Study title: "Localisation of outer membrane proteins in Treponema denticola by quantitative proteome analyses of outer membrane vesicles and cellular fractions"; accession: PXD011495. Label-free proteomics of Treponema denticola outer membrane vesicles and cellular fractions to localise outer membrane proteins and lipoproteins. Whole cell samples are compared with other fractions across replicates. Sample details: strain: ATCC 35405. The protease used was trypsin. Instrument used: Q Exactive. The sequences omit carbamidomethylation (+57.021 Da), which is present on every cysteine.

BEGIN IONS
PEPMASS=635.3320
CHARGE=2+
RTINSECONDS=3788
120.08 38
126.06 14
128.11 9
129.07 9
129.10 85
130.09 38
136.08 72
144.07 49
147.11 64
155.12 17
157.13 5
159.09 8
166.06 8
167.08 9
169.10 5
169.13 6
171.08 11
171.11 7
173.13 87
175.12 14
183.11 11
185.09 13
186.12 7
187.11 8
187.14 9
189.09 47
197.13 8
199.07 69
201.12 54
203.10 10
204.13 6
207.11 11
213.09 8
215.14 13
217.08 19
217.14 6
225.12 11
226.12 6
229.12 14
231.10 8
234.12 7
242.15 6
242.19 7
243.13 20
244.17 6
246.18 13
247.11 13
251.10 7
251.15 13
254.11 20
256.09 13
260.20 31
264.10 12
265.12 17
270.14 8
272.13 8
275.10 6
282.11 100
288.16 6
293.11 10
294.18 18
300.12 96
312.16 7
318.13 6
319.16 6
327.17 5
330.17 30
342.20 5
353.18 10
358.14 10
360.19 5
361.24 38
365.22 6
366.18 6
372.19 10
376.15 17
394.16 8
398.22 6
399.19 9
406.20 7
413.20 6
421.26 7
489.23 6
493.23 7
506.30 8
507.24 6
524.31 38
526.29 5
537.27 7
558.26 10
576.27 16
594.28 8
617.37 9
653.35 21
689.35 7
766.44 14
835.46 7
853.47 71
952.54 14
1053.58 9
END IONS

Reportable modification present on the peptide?
No, none.

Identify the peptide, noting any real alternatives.
  DTTVSLEYTLK (confidence 99%)

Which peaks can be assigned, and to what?
147.11 -> y1 | 260.20 -> y2 | 361.24 -> y3 | 524.31 -> y4 | 653.35 -> y5 | 766.44 -> y6 | 853.47 -> y7 | 952.54 -> y8 | 1053.58 -> y9 | 217.08 -> b2 | 318.13 -> b3 | 129.10 -> y1-H2O | 130.09 -> y1-NH3 | 242.19 -> y2-H2O | 506.30 -> y4-H2O | 835.46 -> y7-H2O | 199.07 -> b2-H2O | 300.12 -> b3-H2O | 399.19 -> b4-H2O | 189.09 -> a2 | 270.14 -> int TVS-H2O | 288.16 -> int TVS | 312.16 -> int SLE-H2O | 330.17 -> int SLE | 376.15 -> int EYT-H2O | 394.16 -> int EYT | 406.20 -> int LEY | 493.23 -> int SLEY | 507.24 -> int LEYT | 136.08 -> immonium Y

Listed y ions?
y1, y2, y3, y4, y5, y6, y7, y8 and y9.

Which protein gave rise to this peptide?
Peptidyl-prolyl cis-trans isomerase (TDE_1925, Q73LE0), residues 6 to 16.

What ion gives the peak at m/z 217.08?
That's b2 at m/z 217.08, in other words the first 2 residues (DT), charge 1+.

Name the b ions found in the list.
b2 and b3.